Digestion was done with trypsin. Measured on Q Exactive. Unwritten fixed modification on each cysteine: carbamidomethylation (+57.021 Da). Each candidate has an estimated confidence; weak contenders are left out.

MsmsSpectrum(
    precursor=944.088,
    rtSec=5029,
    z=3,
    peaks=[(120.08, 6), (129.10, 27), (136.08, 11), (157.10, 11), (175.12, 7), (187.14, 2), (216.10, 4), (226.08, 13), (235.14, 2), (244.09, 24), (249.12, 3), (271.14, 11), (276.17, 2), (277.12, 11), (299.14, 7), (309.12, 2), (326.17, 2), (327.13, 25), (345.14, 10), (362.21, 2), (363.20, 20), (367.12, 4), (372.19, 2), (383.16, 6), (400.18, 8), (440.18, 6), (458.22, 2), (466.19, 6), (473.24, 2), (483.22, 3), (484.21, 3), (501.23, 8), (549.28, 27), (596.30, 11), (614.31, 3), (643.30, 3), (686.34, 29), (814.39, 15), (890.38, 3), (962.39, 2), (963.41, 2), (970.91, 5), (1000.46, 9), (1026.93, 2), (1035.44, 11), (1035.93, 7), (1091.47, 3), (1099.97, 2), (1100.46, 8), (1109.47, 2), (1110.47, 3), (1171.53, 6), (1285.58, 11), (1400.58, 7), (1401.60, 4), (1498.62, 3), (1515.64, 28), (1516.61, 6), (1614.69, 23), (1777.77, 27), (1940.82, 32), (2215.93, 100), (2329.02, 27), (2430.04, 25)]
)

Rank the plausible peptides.
GVNETIFEYYVDDNGNWQHWSTR 0.99

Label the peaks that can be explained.
y15 1940.82
y5 686.34
y12 1515.64
y4 549.28
y14 1777.77
a2 129.10
int(NET-H2O) 327.13
int(NE) 244.09
y13 1614.69
y3 363.20
y6 814.39
int(NE-H2O) 226.08
y16++ 1035.44
b3 271.14
int(FE) 277.12
b6-H2O 596.30
y10 1285.58
immonium Y 136.08
b2 157.10
int(NET) 345.14
y7 1000.46
b4 400.18
b5 501.23
y17-NH3++ 1100.46
y1 175.12
int(FEY) 440.18
immonium F 120.08
b4-NH3 383.16
y9 1171.53
y15++ 970.91
int(NE-CO) 216.10
b5-NH3 484.21
int(FE-CO) 249.12
y12-NH3 1498.62
b6 614.31
b5-H2O 483.22
y10++ 643.30
y15-NH3++ 962.39
y16-NH3++ 1026.93
a4 372.19
y2 276.17
int(NETI) 458.22
y17-H2O++ 1099.97
int(TIF) 362.21
a5 473.24